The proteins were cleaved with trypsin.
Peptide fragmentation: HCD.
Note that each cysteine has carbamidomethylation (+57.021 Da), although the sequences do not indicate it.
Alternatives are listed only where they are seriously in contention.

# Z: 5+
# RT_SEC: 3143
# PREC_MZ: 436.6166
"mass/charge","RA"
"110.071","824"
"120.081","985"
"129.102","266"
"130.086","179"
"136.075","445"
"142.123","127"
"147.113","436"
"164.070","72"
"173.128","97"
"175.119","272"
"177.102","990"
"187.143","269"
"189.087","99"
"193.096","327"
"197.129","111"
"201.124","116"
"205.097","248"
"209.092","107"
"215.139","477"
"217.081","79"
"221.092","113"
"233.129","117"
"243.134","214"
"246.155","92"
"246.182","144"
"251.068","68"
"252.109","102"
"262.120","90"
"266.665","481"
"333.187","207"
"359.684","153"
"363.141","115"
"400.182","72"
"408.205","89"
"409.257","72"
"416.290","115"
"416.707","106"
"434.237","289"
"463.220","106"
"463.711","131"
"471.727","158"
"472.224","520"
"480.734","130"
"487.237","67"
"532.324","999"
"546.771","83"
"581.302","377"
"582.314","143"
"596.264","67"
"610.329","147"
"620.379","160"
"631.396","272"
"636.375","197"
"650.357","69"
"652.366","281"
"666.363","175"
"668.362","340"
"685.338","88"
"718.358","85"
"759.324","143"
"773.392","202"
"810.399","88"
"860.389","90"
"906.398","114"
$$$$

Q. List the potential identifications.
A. ITSEELHYFVQNHFTSAR [0.99]

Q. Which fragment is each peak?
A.
imm. H	110.071
imm. F	120.081
imm. Y	136.075
y1	175.119
a2	187.143
b2-H2O	197.129
b2	215.139
y2	246.155
y3	333.187
y6^2+	359.684
y7^2+	416.707
y4	434.237
y8-H2O^2+	471.727
y8-NH3^2+	472.224
y8^2+	480.734
b8^2+	487.237
y5	581.302
y11^2+	685.338
y6	718.358
b7	810.399